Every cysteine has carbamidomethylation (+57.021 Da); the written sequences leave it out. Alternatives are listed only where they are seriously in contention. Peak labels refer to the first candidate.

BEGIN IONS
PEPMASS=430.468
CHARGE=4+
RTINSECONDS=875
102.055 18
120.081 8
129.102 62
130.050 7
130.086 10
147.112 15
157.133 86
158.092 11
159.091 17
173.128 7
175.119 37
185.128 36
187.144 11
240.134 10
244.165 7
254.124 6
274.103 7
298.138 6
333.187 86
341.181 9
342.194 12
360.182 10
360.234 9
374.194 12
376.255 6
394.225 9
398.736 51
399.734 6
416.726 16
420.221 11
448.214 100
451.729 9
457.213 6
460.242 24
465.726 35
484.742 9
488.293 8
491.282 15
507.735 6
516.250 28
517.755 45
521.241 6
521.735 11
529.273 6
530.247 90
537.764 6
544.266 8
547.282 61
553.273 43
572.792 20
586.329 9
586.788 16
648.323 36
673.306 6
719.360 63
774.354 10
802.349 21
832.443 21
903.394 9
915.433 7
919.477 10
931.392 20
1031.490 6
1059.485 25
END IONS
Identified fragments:
m/z 175.12: y1
m/z 333.19: y3
m/z 448.21: y4
m/z 547.28: y5
m/z 586.33: b5
m/z 342.19: b6++
m/z 465.73: b8++
m/z 1059.49: b9
m/z 530.25: b9++
m/z 586.79: b10++
m/z 158.09: y1-NH3
m/z 529.27: y5-H2O
m/z 240.13: b2-H2O
m/z 341.18: b3-H2O
m/z 457.21: b8-NH3++
m/z 521.24: b9-H2O++
m/z 521.74: b9-NH3++
m/z 1031.49: a9
m/z 274.10: int(DGT)
m/z 102.06: immonium E
Proposed sequence: KETARPSCEIVDGTR
P(correct): 99%
Modifications: only the fixed ones
Formula: C69H119N23O26S
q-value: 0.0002
Species: Homo sapiens
Measured neutral mass: 1717.843 Da
Residues the ladder does not order: K1-R5, S7-C8, G13-T14

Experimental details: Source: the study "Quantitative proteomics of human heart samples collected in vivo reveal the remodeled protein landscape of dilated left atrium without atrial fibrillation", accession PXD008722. Origin (species): Homo sapiens. The proteins were cleaved with trypsin. Recorded with HCD fragmentation (instrument: Q Exactive).